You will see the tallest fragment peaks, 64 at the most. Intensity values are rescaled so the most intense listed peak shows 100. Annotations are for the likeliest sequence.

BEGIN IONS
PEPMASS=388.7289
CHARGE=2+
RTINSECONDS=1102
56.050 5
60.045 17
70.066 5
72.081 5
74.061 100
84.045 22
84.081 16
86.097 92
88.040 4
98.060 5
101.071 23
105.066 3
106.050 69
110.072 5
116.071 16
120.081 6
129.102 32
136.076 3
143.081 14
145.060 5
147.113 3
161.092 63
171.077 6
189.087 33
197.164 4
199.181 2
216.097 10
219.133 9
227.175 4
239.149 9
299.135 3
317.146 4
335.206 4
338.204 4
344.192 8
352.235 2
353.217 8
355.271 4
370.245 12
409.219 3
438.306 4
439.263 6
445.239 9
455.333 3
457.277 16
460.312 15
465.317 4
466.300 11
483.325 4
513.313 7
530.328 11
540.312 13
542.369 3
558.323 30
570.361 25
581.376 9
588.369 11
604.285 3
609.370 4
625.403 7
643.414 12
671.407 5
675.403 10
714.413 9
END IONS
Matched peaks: [(74.061, "a1"), (86.097, "L/I immonium"), (106.050, "y1"), (161.092, "a2"), (189.087, "b2"), (558.323, "b5"), (570.361, "y5-18"), (101.071, "Q immonium"), (84.045, "Q-17 immonium"), (60.045, "S immonium"), (457.277, "int(SQKL)"), (84.081, "K-17 immonium"), (460.312, "y4"), (540.312, "b5-18"), (370.245, "int(QKL)"), (643.414, "a6"), (530.328, "a5"), (588.369, "y5"), (675.403, "y6"), (216.097, "int(SQ)"), (219.133, "y2"), (445.239, "b4"), (344.192, "int(SQK)"), (171.077, "b2-18"), (671.407, "b6"), (88.040, "y1-18"), (483.325, "int(QKLL)"), (355.271, "int(KLL)"), (227.175, "int(LL)"), (338.204, "y6^2"), (317.146, "b3"), (299.135, "b3-18"), (199.181, "int(LL-28)")]
Peptide: TSQKLLS
Posterior probability: 99%
Other contenders: nothing close
PTMs: none | Elemental formula: C33H61N9O12 | Monoisotopic mass: 775.4440 Da | Precursor error: -0.9 ppm | Intensity explained: 76% | Cleavages seen: 6 of 6 | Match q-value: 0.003 | Taxon: Homo sapiens | Measured neutral mass: 775.443 Da | Stretches of unproven order: none

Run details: Sampled organism(s): Homo sapiens. The proteins were cleaved with trypsin. For these measurements the instrument was Q Exactive and fragmentation was done by HCD.